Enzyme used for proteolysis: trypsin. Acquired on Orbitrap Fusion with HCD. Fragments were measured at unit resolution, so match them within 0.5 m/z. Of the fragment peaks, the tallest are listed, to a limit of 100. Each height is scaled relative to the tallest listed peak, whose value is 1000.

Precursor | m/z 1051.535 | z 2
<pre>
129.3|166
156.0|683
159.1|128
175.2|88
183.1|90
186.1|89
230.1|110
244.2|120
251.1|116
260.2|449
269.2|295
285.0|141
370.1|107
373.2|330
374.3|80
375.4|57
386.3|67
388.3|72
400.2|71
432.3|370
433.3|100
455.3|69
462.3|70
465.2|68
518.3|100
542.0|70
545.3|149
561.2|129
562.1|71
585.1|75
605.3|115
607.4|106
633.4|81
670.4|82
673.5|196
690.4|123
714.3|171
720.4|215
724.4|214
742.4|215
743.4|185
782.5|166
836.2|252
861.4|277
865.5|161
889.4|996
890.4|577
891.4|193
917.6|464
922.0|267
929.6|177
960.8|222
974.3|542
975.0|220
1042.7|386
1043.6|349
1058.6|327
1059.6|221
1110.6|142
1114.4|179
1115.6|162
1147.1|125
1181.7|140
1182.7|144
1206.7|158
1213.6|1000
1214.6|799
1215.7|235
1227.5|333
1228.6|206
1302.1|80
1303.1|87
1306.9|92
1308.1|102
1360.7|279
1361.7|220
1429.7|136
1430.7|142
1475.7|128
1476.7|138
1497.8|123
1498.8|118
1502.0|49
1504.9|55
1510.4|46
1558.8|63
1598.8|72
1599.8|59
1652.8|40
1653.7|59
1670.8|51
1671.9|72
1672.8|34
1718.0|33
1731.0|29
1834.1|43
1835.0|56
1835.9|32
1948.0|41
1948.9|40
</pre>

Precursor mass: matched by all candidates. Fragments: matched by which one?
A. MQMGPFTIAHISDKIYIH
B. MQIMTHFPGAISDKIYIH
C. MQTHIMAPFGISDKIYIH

Pick B, MQIMTHFPGAISDKIYIH.

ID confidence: 0.99
Identified fragments:
  156.0 y1
  269.2 y2
  432.3 y3
  545.3 y4
  673.5 y5
  1059.6 y9
  1213.6 y11
  607.4 y11^2+
  1360.7 y12
  1497.8 y13
  1598.8 y14
  865.5 y15^2+
  922.0 y16^2+
  260.2 b2
  373.2 b3
  605.3 b5
  742.4 b6
  889.4 b7
  1114.4 b10
  1227.5 b11
  1429.7 b13
  1670.8 b15
  1834.1 b16
  917.6 b16^2+
  974.3 b17^2+
  251.1 y2-H2O
  724.4 b6-H2O
  1652.8 b15-H2O
  1653.7 b15-NH3
  714.3 a6
  861.4 a7
  1042.7 precursor-H2O^2+
  374.3 b3 13C
  433.3 y3 13C
  890.4 b7 13C
  1214.6 y11 13C
  1228.6 b11 13C
  1361.7 y12 13C
  1430.7 b13 13C
  1498.8 y13 13C
  1599.8 y14 13C
  1835.0 b16 13C